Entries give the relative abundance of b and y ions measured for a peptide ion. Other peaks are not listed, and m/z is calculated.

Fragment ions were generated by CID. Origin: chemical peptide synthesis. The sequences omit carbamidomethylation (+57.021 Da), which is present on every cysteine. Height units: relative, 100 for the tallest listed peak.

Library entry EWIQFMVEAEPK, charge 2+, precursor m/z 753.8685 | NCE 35
> m/z:244.1656 | i:20 | label:y2+
> m/z:316.1292 | i:12 | label:b2+
> m/z:336.6818 | i:1 | label:y6++
> m/z:373.2082 | i:21 | label:y3+
> m/z:402.2020 | i:1 | label:y7++
> m/z:429.2133 | i:7 | label:b3+
> m/z:444.2453 | i:20 | label:y4+
> m/z:475.7362 | i:1 | label:y8++
> m/z:539.7655 | i:26 | label:y9++
> m/z:557.2719 | i:7 | label:b4+
> m/z:573.2878 | i:76 | label:y5+
> m/z:596.3076 | i:20 | label:y10++
> m/z:672.3563 | i:50 | label:y6+
> m/z:689.3472 | i:3 | label:y11++
> m/z:704.3402 | i:14 | label:b5+
> m/z:803.3968 | i:77 | label:y7+
> m/z:835.3807 | i:11 | label:b6+
> m/z:934.4492 | i:13 | label:b7+
> m/z:950.4652 | i:100 | label:y8+
> m/z:1063.4917 | i:9 | label:b8+
> m/z:1078.5238 | i:72 | label:y9+
> m/z:1134.5288 | i:25 | label:b9+
> m/z:1191.6078 | i:36 | label:y10+
> m/z:1263.5714 | i:28 | label:b10+
> m/z:1360.6241 | i:1 | label:b11+
> m/z:1377.6871 | i:1 | label:y11+

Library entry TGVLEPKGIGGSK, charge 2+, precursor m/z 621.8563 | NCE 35
> m/z:234.1448 | i:1 | label:y2+
> m/z:258.1448 | i:14 | label:b3+
> m/z:291.1663 | i:1 | label:y3+
> m/z:323.6978 | i:1 | label:y7++
> m/z:348.1878 | i:5 | label:y4+
> m/z:363.2133 | i:1 | label:b7++
> m/z:371.2289 | i:5 | label:b4+
> m/z:372.2242 | i:9 | label:y8++
> m/z:391.7240 | i:1 | label:b8++
> m/z:436.7455 | i:1 | label:y9++
> m/z:448.2660 | i:1 | label:b9++
> m/z:461.2718 | i:1 | label:y5+
> m/z:493.2875 | i:26 | label:y10++
> m/z:500.2715 | i:10 | label:b5+
> m/z:505.2875 | i:1 | label:b11++
> m/z:518.2933 | i:10 | label:y6+
> m/z:542.8217 | i:15 | label:y11++
> m/z:548.8035 | i:1 | label:b12++
> m/z:571.3324 | i:9 | label:y12++
> m/z:597.3243 | i:4 | label:b6+
> m/z:646.3882 | i:3 | label:y7+
> m/z:725.4192 | i:8 | label:b7+
> m/z:743.4410 | i:100 | label:y8+
> m/z:782.4407 | i:1 | label:b8+
> m/z:872.4836 | i:28 | label:y9+
> m/z:895.5247 | i:4 | label:b9+
> m/z:952.5462 | i:1 | label:b10+
> m/z:985.5677 | i:19 | label:y10+
> m/z:1009.5677 | i:1 | label:b11+
> m/z:1084.6361 | i:1 | label:y11+
> m/z:1096.5997 | i:2 | label:b12+
> m/z:1141.6576 | i:1 | label:y12+

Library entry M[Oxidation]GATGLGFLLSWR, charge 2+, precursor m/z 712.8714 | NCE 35
> m/z:205.0641 | i:4 | label:b2+
> m/z:276.1013 | i:10 | label:b3+
> m/z:361.1983 | i:17 | label:y2+
> m/z:377.1489 | i:7 | label:b4+
> m/z:434.1704 | i:3 | label:b5+
> m/z:448.2303 | i:62 | label:y3+
> m/z:496.2898 | i:1 | label:y8++
> m/z:524.8005 | i:1 | label:y9++
> m/z:547.2545 | i:20 | label:b6+
> m/z:561.3143 | i:34 | label:y4+
> m/z:575.3244 | i:2 | label:y10++
> m/z:604.2759 | i:6 | label:b7+
> m/z:610.8430 | i:3 | label:y11++
> m/z:639.3537 | i:2 | label:y12++
> m/z:674.3984 | i:28 | label:y5+
> m/z:751.3444 | i:5 | label:b8+
> m/z:821.4669 | i:21 | label:y6+
> m/z:864.4284 | i:11 | label:b9+
> m/z:878.4883 | i:100 | label:y7+
> m/z:977.5125 | i:27 | label:b10+
> m/z:991.5724 | i:17 | label:y8+
> m/z:1048.5939 | i:44 | label:y9+
> m/z:1064.5444 | i:9 | label:b11+
> m/z:1149.6415 | i:52 | label:y10+
> m/z:1220.6786 | i:4 | label:y11+
> m/z:1250.6238 | i:4 | label:b12+
> m/z:1277.7001 | i:3 | label:y12+

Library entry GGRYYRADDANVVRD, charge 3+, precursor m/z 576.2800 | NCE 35
> m/z:195.1108 | i:1 | label:y3++
> m/z:271.1513 | i:2 | label:b3+
> m/z:290.1459 | i:2 | label:y2+
> m/z:299.1426 | i:1 | label:b5++
> m/z:337.1850 | i:1 | label:y6++
> m/z:377.1932 | i:6 | label:b6++
> m/z:389.2143 | i:7 | label:y3+
> m/z:412.7117 | i:2 | label:b7++
> m/z:434.2146 | i:10 | label:b4+
> m/z:470.2252 | i:80 | label:b8++
> m/z:488.2827 | i:7 | label:y4+
> m/z:527.7387 | i:100 | label:b9++
> m/z:563.2573 | i:4 | label:b10++
> m/z:565.7811 | i:3 | label:y10++
> m/z:597.2780 | i:4 | label:b5+
> m/z:602.3256 | i:9 | label:y5+
> m/z:620.2787 | i:18 | label:b11++
> m/z:647.3127 | i:4 | label:y11++
> m/z:669.8129 | i:15 | label:b12++
> m/z:673.3628 | i:49 | label:y6+
> m/z:719.3471 | i:19 | label:b13++
> m/z:728.8444 | i:14 | label:y12++
> m/z:753.3791 | i:1 | label:b6+
> m/z:788.3897 | i:30 | label:y7+
> m/z:797.3976 | i:1 | label:b14++
> m/z:824.4162 | i:1 | label:b7+
> m/z:835.4057 | i:1 | label:y14++
> m/z:903.4166 | i:2 | label:y8+
> m/z:939.4431 | i:1 | label:b8+
> m/z:974.4537 | i:3 | label:y9+
> m/z:1054.4701 | i:1 | label:b9+
> m/z:1125.5072 | i:1 | label:b10+
> m/z:1239.5502 | i:1 | label:b11+
> m/z:1293.6182 | i:1 | label:y11+
> m/z:1338.6185 | i:1 | label:b12+

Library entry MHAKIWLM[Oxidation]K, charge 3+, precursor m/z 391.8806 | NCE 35
> m/z:135.0570 | i:1 | label:b2++
> m/z:147.1128 | i:2 | label:y1+
> m/z:204.1198 | i:1 | label:y3++
> m/z:234.6230 | i:1 | label:b4++
> m/z:269.1067 | i:40 | label:b2+
> m/z:291.1650 | i:3 | label:b5++
> m/z:294.1482 | i:2 | label:y2+
> m/z:297.1594 | i:3 | label:y4++
> m/z:340.1438 | i:4 | label:b3+
> m/z:353.7014 | i:8 | label:y5++
> m/z:384.2047 | i:4 | label:b6++
> m/z:407.2323 | i:7 | label:y3+
> m/z:440.7467 | i:2 | label:b7++
> m/z:453.2675 | i:92 | label:y7++
> m/z:468.2387 | i:5 | label:b4+
> m/z:514.2644 | i:5 | label:b8++
> m/z:521.7969 | i:100 | label:y8++
> m/z:581.3228 | i:2 | label:b5+
> m/z:593.3116 | i:10 | label:y4+
> m/z:706.3956 | i:6 | label:y5+
> m/z:767.4021 | i:1 | label:b6+
> m/z:834.4906 | i:2 | label:y6+
> m/z:880.4862 | i:1 | label:b7+
> m/z:905.5277 | i:1 | label:y7+

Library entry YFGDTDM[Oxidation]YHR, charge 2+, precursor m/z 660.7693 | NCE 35
> m/z:311.1390 | i:23 | label:b2+
> m/z:312.1779 | i:16 | label:y2+
> m/z:368.1605 | i:9 | label:b3+
> m/z:369.1554 | i:4 | label:y5++
> m/z:419.6793 | i:23 | label:y6++
> m/z:475.2412 | i:66 | label:y3+
> m/z:477.1927 | i:60 | label:y7++
> m/z:483.1874 | i:25 | label:b4+
> m/z:505.7035 | i:81 | label:y8++
> m/z:573.7135 | i:3 | label:b9++
> m/z:579.2377 | i:54 | label:y9++
> m/z:584.2351 | i:6 | label:b5+
> m/z:622.2766 | i:30 | label:y4+
> m/z:699.2620 | i:12 | label:b6+
> m/z:737.3035 | i:18 | label:y5+
> m/z:838.3512 | i:45 | label:y6+
> m/z:846.2974 | i:48 | label:b7+
> m/z:953.3782 | i:13 | label:y7+
> m/z:1009.3608 | i:4 | label:b8+
> m/z:1010.3996 | i:100 | label:y8+
> m/z:1146.4197 | i:16 | label:b9+
> m/z:1157.4680 | i:4 | label:y9+

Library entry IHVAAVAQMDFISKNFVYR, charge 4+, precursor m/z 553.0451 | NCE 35
> m/z:175.1190 | i:1 | label:y1+
> m/z:211.1315 | i:1 | label:b4++
> m/z:219.1290 | i:2 | label:y3++
> m/z:251.1503 | i:2 | label:b2+
> m/z:276.1572 | i:1 | label:y6+++
> m/z:292.6632 | i:4 | label:y4++
> m/z:296.1843 | i:5 | label:b6++
> m/z:305.1678 | i:1 | label:y7+++
> m/z:331.7029 | i:29 | label:b7++
> m/z:338.1823 | i:20 | label:y2+
> m/z:349.6847 | i:1 | label:y5++
> m/z:350.2187 | i:2 | label:b3+
> m/z:391.8853 | i:1 | label:y9+++
> m/z:395.7321 | i:27 | label:b8++
> m/z:413.7321 | i:3 | label:y6++
> m/z:421.2558 | i:2 | label:b4+
> m/z:430.2277 | i:1 | label:y10+++
> m/z:437.2507 | i:32 | label:y3+
> m/z:457.2481 | i:8 | label:y7++
> m/z:461.2524 | i:26 | label:b9++
> m/z:473.9078 | i:15 | label:y11+++
> m/z:492.2929 | i:15 | label:b5+
> m/z:513.7902 | i:6 | label:y8++
> m/z:516.5940 | i:33 | label:y12+++
> m/z:518.7659 | i:9 | label:b10++
> m/z:540.2731 | i:45 | label:y13+++
> m/z:542.6205 | i:10 | label:b15+++
> m/z:573.2958 | i:2 | label:y14+++
> m/z:584.3191 | i:11 | label:y4+
> m/z:587.3244 | i:22 | label:y9++
> m/z:591.3613 | i:68 | label:b6+
> m/z:591.6432 | i:68 | label:b16+++
> m/z:592.3000 | i:39 | label:b11++
> m/z:620.6539 | i:3 | label:y16+++
> m/z:624.6661 | i:13 | label:b17+++
> m/z:644.8379 | i:39 | label:y10++
> m/z:662.3984 | i:18 | label:b7+
> m/z:692.3581 | i:7 | label:b13++
> m/z:698.3621 | i:11 | label:y5+
> m/z:699.3630 | i:6 | label:y18+++
> m/z:710.3581 | i:100 | label:y11++
> m/z:756.4056 | i:12 | label:b14++
> m/z:774.3874 | i:58 | label:y12++
> m/z:790.4570 | i:15 | label:b8+
> m/z:809.9059 | i:22 | label:y13++
> m/z:813.4271 | i:34 | label:b15++
> m/z:826.4570 | i:1 | label:y6+
> m/z:859.4402 | i:2 | label:y14++
> m/z:886.9612 | i:13 | label:b16++
> m/z:894.9587 | i:1 | label:y15++
> m/z:913.4890 | i:1 | label:y7+
> m/z:921.4975 | i:1 | label:b9+
> m/z:930.4773 | i:1 | label:y16++
> m/z:936.4955 | i:1 | label:b17++
> m/z:1018.0271 | i:1 | label:b18++
> m/z:1036.5244 | i:1 | label:b10+
> m/z:1183.5929 | i:1 | label:b11+
> m/z:1296.6769 | i:1 | label:b12+

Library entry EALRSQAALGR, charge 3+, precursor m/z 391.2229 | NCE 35
> m/z:173.1159 | i:8 | label:y3++
> m/z:175.1190 | i:3 | label:y1+
> m/z:201.0870 | i:3 | label:b2+
> m/z:208.6344 | i:23 | label:y4++
> m/z:232.1404 | i:67 | label:y2+
> m/z:244.1530 | i:19 | label:y5++
> m/z:279.1557 | i:3 | label:b5++
> m/z:308.1823 | i:5 | label:y6++
> m/z:314.1711 | i:1 | label:b3+
> m/z:343.1850 | i:11 | label:b6++
> m/z:345.2245 | i:88 | label:y3+
> m/z:351.6983 | i:11 | label:y7++
> m/z:378.7036 | i:24 | label:b7++
> m/z:414.2221 | i:5 | label:b8++
> m/z:416.2616 | i:94 | label:y4+
> m/z:429.7488 | i:11 | label:y8++
> m/z:470.2722 | i:3 | label:b4+
> m/z:470.7642 | i:3 | label:b9++
> m/z:486.2909 | i:17 | label:y9++
> m/z:487.2987 | i:100 | label:y5+
> m/z:499.2749 | i:4 | label:b10++
> m/z:521.8094 | i:34 | label:y10++
> m/z:557.3042 | i:4 | label:b5+
> m/z:615.3573 | i:2 | label:y6+
> m/z:685.3628 | i:3 | label:b6+
> m/z:702.3893 | i:1 | label:y7+
> m/z:756.3999 | i:1 | label:b7+
> m/z:827.4370 | i:1 | label:b8+

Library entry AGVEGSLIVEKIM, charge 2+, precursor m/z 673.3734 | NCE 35
> m/z:228.1343 | i:2 | label:b3+
> m/z:263.1424 | i:16 | label:y2+
> m/z:357.1768 | i:16 | label:b4+
> m/z:391.2374 | i:22 | label:y3+
> m/z:414.1983 | i:2 | label:b5+
> m/z:423.2619 | i:1 | label:y7++
> m/z:495.2886 | i:1 | label:y9++
> m/z:501.2303 | i:5 | label:b6+
> m/z:520.2800 | i:30 | label:y4+
> m/z:542.3058 | i:100 | label:b11++
> m/z:559.8099 | i:3 | label:y10++
> m/z:598.8479 | i:50 | label:b12++
> m/z:609.3441 | i:14 | label:y11++
> m/z:614.3144 | i:16 | label:b7+
> m/z:619.3484 | i:46 | label:y5+
> m/z:727.3985 | i:40 | label:b8+
> m/z:732.4324 | i:28 | label:y6+
> m/z:826.4669 | i:35 | label:b9+
> m/z:845.5165 | i:9 | label:y7+
> m/z:932.5485 | i:5 | label:y8+
> m/z:955.5095 | i:51 | label:b10+
> m/z:989.5700 | i:14 | label:y9+
> m/z:1083.6045 | i:67 | label:b11+
> m/z:1118.6125 | i:6 | label:y10+
> m/z:1196.6885 | i:25 | label:b12+
> m/z:1217.6810 | i:1 | label:y11+